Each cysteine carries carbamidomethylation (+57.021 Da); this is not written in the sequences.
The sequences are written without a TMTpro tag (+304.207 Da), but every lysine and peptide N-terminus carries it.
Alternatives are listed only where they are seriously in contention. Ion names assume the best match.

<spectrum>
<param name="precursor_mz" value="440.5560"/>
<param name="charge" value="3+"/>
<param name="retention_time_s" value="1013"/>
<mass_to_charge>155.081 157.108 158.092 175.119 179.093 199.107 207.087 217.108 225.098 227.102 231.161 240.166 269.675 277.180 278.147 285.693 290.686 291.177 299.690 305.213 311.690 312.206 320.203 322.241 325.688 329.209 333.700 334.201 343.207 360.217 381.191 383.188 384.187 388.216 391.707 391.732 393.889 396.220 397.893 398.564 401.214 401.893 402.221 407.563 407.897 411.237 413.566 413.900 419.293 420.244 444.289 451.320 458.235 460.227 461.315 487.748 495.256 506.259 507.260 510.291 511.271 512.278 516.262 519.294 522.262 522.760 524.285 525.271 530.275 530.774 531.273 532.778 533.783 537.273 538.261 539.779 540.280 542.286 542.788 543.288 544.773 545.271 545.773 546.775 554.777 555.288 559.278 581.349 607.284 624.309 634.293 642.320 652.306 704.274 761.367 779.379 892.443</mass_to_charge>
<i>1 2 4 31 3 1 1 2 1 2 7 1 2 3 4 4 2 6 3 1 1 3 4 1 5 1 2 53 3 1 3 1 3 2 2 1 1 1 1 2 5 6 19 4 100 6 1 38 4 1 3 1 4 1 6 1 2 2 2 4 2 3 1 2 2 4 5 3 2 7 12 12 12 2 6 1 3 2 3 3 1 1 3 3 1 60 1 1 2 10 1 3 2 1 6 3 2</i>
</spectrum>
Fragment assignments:
m/z 407.897: precursor-H3PO4+++
m/z 555.288: y5+
m/z 334.201: b3-H3PO4++
m/z 175.119: y1+
m/z 624.309: y6-H3PO4+
m/z 231.161: b1++
m/z 461.315: b1+
m/z 761.367: y7-H3PO4+
m/z 538.261: y5-NH3+
m/z 411.237: b5-H3PO4++
m/z 291.177: b2-NH3++
m/z 524.285: b7-H3PO4++
m/z 401.214: y3+
m/z 458.235: y4+
m/z 278.147: y5++
m/z 158.092: y1-NH3+
m/z 384.187: y3-NH3+
m/z 299.690: b2++
m/z 381.191: y7-H3PO4++
m/z 537.273: y5-H2O+
m/z 227.102: internal PE
m/z 157.108: y1-H2O+
m/z 290.686: b2-H2O++
m/z 199.107: internal PE-CO
m/z 155.081: internal PG
m/z 305.213: intact tag
m/z 704.274: y6-H2O+
m/z 383.188: b3++
m/z 460.227: b5++
m/z 581.349: b2-NH3+
Best candidate: RHS[Phospho]PGPER (very high, 99%)
Modified residues: phosphorylation on S3; Molecular formula: C46[13C]7H88N17[15N]2O18P; Monoisotopic mass: 1318.6468 Da; Precursor error: -0.5 ppm; Explained intensity: 59%; Bonds covered: 6 of 7; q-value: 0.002; Protein's organism: Homo sapiens; Measured neutral mass: 1318.646 Da; Order taken from the database: P6-E7

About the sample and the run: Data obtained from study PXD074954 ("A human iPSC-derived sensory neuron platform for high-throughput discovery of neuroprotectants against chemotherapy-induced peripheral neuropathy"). The sample derives from Homo sapiens. Protease for the digest: trypsin. The spectra come from Orbitrap Ascend, and fragmentation was by HCD.